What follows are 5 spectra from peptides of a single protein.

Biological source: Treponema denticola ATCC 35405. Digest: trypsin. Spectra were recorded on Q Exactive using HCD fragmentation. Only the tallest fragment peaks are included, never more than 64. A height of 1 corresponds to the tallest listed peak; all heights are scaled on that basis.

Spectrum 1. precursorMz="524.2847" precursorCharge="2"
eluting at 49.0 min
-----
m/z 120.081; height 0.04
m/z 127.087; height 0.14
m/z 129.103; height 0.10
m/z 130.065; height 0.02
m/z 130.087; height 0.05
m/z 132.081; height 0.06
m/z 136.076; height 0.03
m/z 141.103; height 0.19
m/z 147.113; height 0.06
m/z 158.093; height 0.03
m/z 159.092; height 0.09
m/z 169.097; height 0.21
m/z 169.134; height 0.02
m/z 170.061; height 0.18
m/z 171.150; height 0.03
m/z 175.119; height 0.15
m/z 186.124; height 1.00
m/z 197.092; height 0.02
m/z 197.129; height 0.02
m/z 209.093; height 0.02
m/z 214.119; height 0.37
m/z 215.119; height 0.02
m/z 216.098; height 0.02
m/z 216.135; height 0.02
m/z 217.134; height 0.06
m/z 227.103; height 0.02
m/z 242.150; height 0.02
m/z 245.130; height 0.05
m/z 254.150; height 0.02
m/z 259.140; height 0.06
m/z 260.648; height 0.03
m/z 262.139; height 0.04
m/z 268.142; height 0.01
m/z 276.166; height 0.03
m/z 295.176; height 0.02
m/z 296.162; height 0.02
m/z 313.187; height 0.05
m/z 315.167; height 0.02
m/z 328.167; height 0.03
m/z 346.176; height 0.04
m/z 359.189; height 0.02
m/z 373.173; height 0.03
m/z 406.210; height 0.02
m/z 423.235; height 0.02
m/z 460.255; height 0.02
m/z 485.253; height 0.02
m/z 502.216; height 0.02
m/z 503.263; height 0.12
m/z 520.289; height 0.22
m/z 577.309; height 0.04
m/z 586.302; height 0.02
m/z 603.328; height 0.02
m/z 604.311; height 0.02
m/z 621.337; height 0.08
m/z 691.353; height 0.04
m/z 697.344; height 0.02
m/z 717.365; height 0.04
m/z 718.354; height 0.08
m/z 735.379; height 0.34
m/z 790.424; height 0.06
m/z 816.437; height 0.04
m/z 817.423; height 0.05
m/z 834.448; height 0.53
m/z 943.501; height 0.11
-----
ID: NVVNTPFTR (very strong)
Fragment annotation:
120.081,immonium F
158.093,y1-NH3
175.119,y1
186.124,a2
197.092,b2-NH3
214.119,b2
216.098,internal-NT
217.134,internal-PF-CO
245.130,internal-PF
259.140,y2-NH3
260.648,y4^2+
276.166,y2
295.176,b3-H2O
296.162,b3-NH3
313.187,b3
315.167,internal-VNT
328.167,internal-TPF-H2O
346.176,internal-TPF
359.189,y6-H2O^2+
406.210,y3-NH3
423.235,y3
503.263,y4-NH3
520.289,y4
603.328,y5-H2O
604.311,y5-NH3
621.337,y5
717.365,y6-H2O
718.354,y6-NH3
735.379,y6
816.437,y7-H2O
817.423,y7-NH3
834.448,y7

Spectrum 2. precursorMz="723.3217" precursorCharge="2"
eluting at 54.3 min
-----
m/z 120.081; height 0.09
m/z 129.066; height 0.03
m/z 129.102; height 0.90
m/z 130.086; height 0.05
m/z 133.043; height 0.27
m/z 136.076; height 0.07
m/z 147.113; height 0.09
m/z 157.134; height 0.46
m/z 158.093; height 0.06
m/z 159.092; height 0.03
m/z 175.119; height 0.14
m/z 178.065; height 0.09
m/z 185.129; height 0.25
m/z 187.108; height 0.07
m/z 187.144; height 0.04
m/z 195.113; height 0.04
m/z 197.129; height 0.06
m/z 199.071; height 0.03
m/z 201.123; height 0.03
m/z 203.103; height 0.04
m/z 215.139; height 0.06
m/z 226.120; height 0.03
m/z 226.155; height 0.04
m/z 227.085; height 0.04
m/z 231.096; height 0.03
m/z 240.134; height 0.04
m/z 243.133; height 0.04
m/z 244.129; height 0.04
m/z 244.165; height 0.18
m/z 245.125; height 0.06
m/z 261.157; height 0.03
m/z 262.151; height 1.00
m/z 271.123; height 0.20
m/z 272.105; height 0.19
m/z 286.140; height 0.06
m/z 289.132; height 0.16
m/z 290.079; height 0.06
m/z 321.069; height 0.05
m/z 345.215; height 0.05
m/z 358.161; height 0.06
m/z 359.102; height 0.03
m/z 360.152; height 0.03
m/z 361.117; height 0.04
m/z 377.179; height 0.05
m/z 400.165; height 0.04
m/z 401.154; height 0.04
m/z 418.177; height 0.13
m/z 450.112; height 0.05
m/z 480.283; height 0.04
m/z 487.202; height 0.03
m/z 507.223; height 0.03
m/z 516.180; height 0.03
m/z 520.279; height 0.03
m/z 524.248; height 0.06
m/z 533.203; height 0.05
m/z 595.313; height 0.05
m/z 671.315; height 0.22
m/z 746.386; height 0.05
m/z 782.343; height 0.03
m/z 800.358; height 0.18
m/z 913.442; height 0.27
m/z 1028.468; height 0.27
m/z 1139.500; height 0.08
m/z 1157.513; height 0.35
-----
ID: C[Carbamidomethyl]KEDLEFFDSR (very strong)
Fragment annotation:
120.081,immonium F
133.043,a1
158.093,y1-NH3
175.119,y1
215.139,internal-LE-CO
243.133,internal-LE
245.125,y2-NH3
262.151,y2
271.123,b2-H2O
272.105,b2-NH3
289.132,b2
358.161,internal-EDL
360.152,y3-NH3
377.179,y3
400.165,b3-H2O
418.177,b3
487.202,internal-EDLE
507.223,y4-NH3
516.180,b4-NH3
524.248,y4
533.203,b4
671.315,y5
782.343,y6-H2O
800.358,y6
913.442,y7
1028.468,y8
1139.500,y9-H2O
1157.513,y9

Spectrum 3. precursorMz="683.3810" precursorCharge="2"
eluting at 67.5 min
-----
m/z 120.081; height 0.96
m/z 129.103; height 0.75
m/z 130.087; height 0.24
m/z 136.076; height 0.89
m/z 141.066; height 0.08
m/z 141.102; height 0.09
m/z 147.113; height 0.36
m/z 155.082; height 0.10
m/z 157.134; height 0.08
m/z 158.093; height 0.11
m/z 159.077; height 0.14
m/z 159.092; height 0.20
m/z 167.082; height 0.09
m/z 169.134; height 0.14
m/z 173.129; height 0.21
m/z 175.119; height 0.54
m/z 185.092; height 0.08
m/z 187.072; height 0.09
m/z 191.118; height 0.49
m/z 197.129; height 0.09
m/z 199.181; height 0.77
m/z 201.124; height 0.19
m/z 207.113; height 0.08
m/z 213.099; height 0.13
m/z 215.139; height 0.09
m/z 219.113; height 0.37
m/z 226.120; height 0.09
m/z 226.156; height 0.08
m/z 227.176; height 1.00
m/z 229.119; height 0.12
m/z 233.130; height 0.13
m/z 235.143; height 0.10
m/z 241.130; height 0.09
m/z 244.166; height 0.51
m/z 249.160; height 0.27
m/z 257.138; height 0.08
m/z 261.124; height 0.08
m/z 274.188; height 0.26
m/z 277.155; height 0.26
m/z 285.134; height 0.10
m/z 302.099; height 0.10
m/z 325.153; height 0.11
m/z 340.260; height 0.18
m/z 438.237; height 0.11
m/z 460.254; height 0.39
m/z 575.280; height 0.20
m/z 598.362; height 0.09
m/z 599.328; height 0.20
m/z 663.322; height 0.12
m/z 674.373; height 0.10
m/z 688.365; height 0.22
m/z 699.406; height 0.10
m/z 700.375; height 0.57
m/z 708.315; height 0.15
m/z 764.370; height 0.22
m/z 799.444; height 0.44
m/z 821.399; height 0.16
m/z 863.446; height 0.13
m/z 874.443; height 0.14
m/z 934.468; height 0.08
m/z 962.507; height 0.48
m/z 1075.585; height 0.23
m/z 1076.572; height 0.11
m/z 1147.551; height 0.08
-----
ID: LLLYVTGM[Oxidation]GNIR (very strong)
Fragment annotation:
136.076,immonium Y
158.093,y1-NH3
175.119,y1
199.181,a2
227.176,b2
340.260,b3
599.328,y6-CH4SO
663.322,y6
674.373,precursor-H2O^2+
700.375,y7-CH4SO
764.370,y7
799.444,y8-CH4SO
863.446,y8
962.507,y9-CH4SO
1075.585,y10-CH4SO

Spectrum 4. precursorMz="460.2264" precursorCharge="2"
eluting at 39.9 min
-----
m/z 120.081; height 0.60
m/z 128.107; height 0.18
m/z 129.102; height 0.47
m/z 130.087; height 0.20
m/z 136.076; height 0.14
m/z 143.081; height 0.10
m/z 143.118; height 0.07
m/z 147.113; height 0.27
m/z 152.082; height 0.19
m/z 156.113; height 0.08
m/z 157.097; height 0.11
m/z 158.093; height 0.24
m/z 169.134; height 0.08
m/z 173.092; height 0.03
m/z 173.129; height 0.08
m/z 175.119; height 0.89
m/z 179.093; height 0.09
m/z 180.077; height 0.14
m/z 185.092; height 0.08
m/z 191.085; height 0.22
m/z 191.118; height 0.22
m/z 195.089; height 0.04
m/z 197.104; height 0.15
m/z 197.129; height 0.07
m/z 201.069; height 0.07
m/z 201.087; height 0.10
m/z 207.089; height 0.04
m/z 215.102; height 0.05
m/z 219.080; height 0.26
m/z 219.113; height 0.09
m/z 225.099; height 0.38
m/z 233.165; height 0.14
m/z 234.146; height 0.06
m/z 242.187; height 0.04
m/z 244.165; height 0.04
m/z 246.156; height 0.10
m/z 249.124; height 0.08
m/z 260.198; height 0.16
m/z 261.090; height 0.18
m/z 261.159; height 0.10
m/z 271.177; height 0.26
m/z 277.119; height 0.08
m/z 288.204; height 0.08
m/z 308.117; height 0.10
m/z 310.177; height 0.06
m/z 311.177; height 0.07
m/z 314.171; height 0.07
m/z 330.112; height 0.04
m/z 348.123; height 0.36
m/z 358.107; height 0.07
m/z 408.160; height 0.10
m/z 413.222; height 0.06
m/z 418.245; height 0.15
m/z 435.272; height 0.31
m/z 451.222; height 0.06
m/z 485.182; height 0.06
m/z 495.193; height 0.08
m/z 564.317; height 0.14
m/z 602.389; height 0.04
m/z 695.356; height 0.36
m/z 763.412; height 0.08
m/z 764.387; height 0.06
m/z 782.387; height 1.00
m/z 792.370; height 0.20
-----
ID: HSMEFLR (very strong)
Fragment annotation:
120.081,immonium F
158.093,y1-NH3
175.119,y1
191.085,internal-SM-CO
197.104,a2
201.069,internal-SM-H2O
207.089,b2-H2O
219.080,internal-SM
225.099,b2
233.165,internal-FL-CO
249.124,internal-EF-CO
261.090,internal-ME
261.159,internal-FL
271.177,y2-NH3
277.119,internal-EF
288.204,y2
330.112,internal-SME-H2O
348.123,internal-SME
408.160,internal-MEF
418.245,y3-NH3
435.272,y3
451.222,precursor-H2O^2+
485.182,b4
495.193,internal-SMEF
564.317,y4
695.356,y5
782.387,y6

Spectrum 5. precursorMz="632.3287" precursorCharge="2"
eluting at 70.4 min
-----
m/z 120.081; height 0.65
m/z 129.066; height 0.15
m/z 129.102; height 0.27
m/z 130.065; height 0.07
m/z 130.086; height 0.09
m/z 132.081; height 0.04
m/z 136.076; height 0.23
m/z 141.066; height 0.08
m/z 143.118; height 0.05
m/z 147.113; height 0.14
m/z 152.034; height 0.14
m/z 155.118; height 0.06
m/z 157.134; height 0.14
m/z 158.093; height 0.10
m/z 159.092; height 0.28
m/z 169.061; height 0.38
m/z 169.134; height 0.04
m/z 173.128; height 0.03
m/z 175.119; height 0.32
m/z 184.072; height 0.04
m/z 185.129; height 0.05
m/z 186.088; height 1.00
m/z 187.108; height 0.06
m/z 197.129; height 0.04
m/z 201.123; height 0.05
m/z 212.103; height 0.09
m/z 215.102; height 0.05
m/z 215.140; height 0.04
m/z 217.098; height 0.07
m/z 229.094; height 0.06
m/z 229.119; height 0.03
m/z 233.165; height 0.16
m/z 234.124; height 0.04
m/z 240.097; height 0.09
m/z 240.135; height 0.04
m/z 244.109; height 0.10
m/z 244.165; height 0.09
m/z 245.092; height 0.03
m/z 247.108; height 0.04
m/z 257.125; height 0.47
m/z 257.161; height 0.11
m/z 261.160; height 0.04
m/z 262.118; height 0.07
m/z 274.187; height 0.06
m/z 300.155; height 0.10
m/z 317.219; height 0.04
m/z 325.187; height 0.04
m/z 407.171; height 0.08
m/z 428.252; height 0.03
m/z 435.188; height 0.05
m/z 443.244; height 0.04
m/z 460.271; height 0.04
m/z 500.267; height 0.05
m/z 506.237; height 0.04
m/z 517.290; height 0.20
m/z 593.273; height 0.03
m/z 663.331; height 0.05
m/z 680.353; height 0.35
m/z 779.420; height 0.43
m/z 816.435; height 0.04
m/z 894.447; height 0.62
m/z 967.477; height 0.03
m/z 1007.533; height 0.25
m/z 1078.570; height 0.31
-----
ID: GQAIDVYGWVR (very strong)
Fragment annotation:
136.076,immonium Y
157.134,internal-AI-CO
158.093,a2
159.092,immonium W
169.061,b2-NH3
175.119,y1
185.129,internal-AI
186.088,b2
187.108,internal-DV-CO
201.123,internal-ID-CO
215.102,internal-DV
229.119,internal-ID
240.097,b3-NH3
244.109,internal-GW
257.125,b3
257.161,y2-NH3
274.187,y2
300.155,internal-AID
407.171,internal-YGW
435.188,internal-DVYG
443.244,y3-NH3
460.271,y3
500.267,y4-NH3
517.290,y4
663.331,y5-NH3
680.353,y5
779.420,y6
894.447,y7
1007.533,y8
1078.570,y9

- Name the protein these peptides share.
  Asparagine--tRNA ligase (asnS, Q73P19).

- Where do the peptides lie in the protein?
  GQAIDVYGWVR (15-25), HSMEFLR (115-121), CKEDLEFFDSR (288-298), NVVNTPFTR (309-317), LLLYVTGMGNIR (448-459).

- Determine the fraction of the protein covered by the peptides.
  Coverage 11% (50/473 residues).